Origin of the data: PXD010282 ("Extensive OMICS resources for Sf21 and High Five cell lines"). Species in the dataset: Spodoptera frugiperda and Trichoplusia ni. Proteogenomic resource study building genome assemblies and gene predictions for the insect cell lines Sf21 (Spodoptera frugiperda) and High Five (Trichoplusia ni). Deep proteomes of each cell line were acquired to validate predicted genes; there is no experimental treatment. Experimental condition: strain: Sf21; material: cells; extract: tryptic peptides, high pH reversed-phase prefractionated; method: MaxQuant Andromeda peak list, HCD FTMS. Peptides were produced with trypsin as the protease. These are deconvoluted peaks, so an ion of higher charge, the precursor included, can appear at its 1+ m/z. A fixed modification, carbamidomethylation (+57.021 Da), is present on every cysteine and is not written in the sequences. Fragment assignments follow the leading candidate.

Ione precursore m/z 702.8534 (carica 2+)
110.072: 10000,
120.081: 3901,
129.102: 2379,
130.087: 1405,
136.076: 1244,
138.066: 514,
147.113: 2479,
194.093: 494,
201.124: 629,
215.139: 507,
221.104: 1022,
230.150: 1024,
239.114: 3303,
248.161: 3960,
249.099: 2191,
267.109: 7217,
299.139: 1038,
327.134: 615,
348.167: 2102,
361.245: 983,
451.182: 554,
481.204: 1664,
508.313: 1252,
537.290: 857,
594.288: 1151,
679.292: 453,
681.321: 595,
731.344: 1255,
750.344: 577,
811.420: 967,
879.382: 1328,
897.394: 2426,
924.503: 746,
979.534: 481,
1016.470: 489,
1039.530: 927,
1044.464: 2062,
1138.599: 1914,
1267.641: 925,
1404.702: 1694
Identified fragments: 110.072 -> immonium H, 120.081 -> immonium F, 129.102 -> y1-18, 130.087 -> y1-17, 147.113 -> y1, 201.124 -> int(IS), 215.139 -> int(IT), 230.150 -> y2-18, 239.114 -> a2, 248.161 -> y2, 249.099 -> b2-18, 267.109 -> b2, 348.167 -> b3-18, 361.245 -> y3, 451.182 -> int(SSEF), 481.204 -> b4, 508.313 -> y4, 594.288 -> b5, 681.321 -> b6, 750.344 -> b7-18, 811.420 -> y7, 879.382 -> b8-18, 897.394 -> b8, 924.503 -> y8, 1016.470 -> a9, 1039.530 -> y9, 1044.464 -> b9, 1138.599 -> y10, 1267.641 -> y11, 1404.702 -> precursor
First choice: HEVDISSEFITK, probability 0.99
Monoisotopic mass: 1403.6933 Da
Intensity explained: 88%
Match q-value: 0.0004
Protein: Muscle-specific protein 300 kDa isoform X1 (LOC118265080, A0A9R0F4L3)
Location: 8664-8675
Measured neutral mass: 1403.692 Da
Stretches of unproven order: S7-E8